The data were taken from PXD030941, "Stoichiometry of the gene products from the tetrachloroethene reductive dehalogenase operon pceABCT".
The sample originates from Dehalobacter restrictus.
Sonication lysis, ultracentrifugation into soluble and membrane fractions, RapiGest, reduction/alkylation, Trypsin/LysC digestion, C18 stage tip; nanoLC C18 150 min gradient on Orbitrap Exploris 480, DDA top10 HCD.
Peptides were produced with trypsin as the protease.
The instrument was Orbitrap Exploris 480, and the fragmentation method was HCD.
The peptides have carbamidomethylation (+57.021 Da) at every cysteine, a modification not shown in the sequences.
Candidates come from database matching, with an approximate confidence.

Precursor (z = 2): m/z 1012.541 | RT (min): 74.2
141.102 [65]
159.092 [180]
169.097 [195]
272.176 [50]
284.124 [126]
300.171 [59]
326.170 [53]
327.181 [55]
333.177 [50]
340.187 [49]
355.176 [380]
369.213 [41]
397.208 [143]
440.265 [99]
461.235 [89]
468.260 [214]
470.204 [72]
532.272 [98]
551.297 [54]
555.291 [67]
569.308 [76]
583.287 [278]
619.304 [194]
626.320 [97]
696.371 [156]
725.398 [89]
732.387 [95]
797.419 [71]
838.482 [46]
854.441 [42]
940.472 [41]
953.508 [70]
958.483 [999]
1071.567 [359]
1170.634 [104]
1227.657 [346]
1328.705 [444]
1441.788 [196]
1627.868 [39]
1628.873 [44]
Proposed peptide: LDPAWLTGVIPEISAQGEK
Est. probability: 99%
PTMs: none | Molecular formula: C92H146N22O29 | Monoisotopic mass: 2023.0626 Da | Explained intensity: 93% | Bonds covered: 13 of 18 | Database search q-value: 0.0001 | From protein: Arginine--tRNA ligase (argS, A0A857DLB7) | Residues: 98-116 | Observed mass: 2023.067 Da | Residues whose order the peaks leave open: L1-P3, P11-E12, G17-K19
Fragment annotation:
m/z 333.177: y(3)
m/z 461.235: y(4)
m/z 532.272: y(5)
m/z 619.304: y(6)
m/z 732.387: y(7)
m/z 958.483: y(9)
m/z 1071.567: y(10)
m/z 1170.634: y(11)
m/z 1227.657: y(12)
m/z 1328.705: y(13)
m/z 1441.788: y(14)
m/z 1627.868: y(15)
m/z 326.170: b(3)
m/z 397.208: b(4)
m/z 583.287: b(5)
m/z 696.371: b(6)
m/z 797.419: b(7)
m/z 854.441: b(8)
m/z 953.508: b(9)
m/z 940.472: y(9)-18
m/z 369.213: a(4)
m/z 555.291: a(5)
m/z 141.102: internal PA-28
m/z 169.097: internal PA
m/z 272.176: internal WL-28
m/z 284.124: internal DPA
m/z 300.171: internal WL
m/z 340.187: internal IPE
m/z 355.176: internal PAW
m/z 468.260: internal PAWL
m/z 470.204: internal DPAW
m/z 569.308: internal PAWLT
m/z 159.092: imm(W)
m/z 1628.873: y(15)+i